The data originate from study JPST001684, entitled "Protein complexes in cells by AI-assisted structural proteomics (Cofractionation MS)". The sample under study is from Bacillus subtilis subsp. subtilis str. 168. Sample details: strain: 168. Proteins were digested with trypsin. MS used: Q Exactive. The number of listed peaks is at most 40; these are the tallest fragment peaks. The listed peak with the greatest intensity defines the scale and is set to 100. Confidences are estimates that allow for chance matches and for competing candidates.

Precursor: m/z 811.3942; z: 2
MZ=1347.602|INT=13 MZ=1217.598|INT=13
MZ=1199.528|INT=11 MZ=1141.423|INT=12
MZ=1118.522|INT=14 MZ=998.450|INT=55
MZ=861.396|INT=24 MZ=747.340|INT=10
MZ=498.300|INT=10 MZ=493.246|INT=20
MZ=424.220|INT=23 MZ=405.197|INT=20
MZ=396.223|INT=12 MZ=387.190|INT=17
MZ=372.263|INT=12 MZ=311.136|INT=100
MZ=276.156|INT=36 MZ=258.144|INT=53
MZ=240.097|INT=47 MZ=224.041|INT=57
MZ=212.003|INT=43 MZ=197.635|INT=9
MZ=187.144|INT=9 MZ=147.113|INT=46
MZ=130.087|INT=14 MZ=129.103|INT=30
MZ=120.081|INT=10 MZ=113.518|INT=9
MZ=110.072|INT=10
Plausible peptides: {"[Gln->pyro-Glu]-QQALSLHNENVEEK": "99%"}
Modifications: cyclisation to pyroglutamate on the N-terminus
Chemical formula: C68H108N20O26
Monoisotopic mass: 1620.7744 Da
Share of listed intensity explained: 74%
Cleavages seen: 10 of 13
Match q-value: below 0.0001
Protein's organism: Bacillus subtilis
Identified fragments:
* 147.113 = y1
* 276.156 = y2
* 405.197 = y3
* 747.340 = y6
* 861.396 = y7
* 998.450 = y8
* 240.097 = b2
* 311.136 = b3
* 424.220 = b4
* 1118.522 = b10
* 1217.598 = b11
* 129.103 = y1-18
* 130.087 = y1-17
* 258.144 = y2-18
* 387.190 = y3-18
* 493.246 = b5-18
* 396.223 = a4
* 110.072 = immonium H